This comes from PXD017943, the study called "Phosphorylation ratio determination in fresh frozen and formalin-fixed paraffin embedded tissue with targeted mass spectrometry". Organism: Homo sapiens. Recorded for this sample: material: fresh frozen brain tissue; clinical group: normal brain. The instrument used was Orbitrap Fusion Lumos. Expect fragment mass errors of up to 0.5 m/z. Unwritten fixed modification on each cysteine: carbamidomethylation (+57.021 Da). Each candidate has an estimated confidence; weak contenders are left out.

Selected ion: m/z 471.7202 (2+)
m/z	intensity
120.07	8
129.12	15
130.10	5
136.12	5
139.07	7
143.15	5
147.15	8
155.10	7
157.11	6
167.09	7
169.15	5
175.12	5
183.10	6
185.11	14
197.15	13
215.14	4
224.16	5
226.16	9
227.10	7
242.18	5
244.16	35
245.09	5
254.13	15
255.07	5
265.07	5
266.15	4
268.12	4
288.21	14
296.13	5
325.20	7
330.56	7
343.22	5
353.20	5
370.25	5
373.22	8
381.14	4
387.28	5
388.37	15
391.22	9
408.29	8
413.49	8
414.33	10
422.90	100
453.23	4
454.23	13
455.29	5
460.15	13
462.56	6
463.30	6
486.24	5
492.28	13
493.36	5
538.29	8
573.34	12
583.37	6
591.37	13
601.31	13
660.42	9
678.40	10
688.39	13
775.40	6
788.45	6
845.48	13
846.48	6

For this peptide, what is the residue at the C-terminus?
Residue: lysine (K).

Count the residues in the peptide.
It has 8 residues.

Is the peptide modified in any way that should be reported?
Yes. The peptide carries the following: phosphorylation on S1.

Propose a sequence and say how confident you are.
S[Phospho]PSVTFPK
Match confidence: firm, 98%
Competing matches: -

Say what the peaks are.
imm F = 120.07, y1-18 = 129.12, y1 = 147.15, b2-98 = 167.09, y2-18 = 226.16, y2 = 244.16, b3-98 = 254.13, b2 = 265.07, b4-98 = 353.20, y3-18 = 373.22, y7^2 = 388.37, y3 = 391.22, parent-98^2 = 422.90, b5-98 = 454.23, b5-98+i = 455.29, y4 = 492.28, y4+i = 493.36, y5-18 = 573.34, y5 = 591.37, b6-98 = 601.31, y6-18 = 660.42, y6 = 678.40, y7 = 775.40

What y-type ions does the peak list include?
y1, y2, y3, y4, y5, y6 and y7.

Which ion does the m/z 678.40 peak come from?
Assignment for m/z 678.40: y6, i.e. the last 6 residues (SVTFPK), charge 1+.